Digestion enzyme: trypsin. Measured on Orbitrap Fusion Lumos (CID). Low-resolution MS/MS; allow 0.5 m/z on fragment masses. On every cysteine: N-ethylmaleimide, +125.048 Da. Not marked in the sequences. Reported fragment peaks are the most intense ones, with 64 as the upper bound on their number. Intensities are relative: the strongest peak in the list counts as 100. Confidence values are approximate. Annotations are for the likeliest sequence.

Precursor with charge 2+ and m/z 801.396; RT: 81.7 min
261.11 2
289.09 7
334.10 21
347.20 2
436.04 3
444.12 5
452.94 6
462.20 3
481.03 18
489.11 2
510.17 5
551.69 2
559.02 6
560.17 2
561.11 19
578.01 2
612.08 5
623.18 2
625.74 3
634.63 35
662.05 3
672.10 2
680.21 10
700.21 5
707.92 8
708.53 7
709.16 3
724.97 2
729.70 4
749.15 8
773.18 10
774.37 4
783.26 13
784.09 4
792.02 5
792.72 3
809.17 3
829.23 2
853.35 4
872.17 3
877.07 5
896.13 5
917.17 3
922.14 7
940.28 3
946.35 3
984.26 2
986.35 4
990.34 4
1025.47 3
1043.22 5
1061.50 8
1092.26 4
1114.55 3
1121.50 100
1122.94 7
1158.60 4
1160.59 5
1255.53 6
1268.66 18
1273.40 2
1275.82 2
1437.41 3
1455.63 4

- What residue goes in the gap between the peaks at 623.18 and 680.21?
  The spacing comes out at 57.03. That corresponds to glycine (G), residue mass 57.02.

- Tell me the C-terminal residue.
  Lysine, written K.

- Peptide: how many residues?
  Length: 14 residues.

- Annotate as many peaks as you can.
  {"b3": 334.10, "y3": 347.20, "b4": 481.03, "y4": 510.17, "y10++ or b5-NH3": 561.11, "b5": 578.01, "y5": 623.18, "y11++": 634.63, "y6": 680.21, "b8": 922.14, "b10": 1092.26, "y10": 1121.50, "b11": 1255.53, "y11": 1268.66, "b13-H2O": 1437.41, "b13": 1455.63}

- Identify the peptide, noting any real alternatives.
  DAFFPQSEGLYTVK - 99%

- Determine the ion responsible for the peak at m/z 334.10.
  Peak at m/z 334.10, assigned b3: the first 3 residues (DAF), charge 1+.

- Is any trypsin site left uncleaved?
  It has none.

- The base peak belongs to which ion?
  Ion y10 is the peak at m/z 1121.50: the last 10 residues (PQSEGLYTVK), charge 1+.

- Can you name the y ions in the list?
  y3, y4, y5, y6, y10 and y11.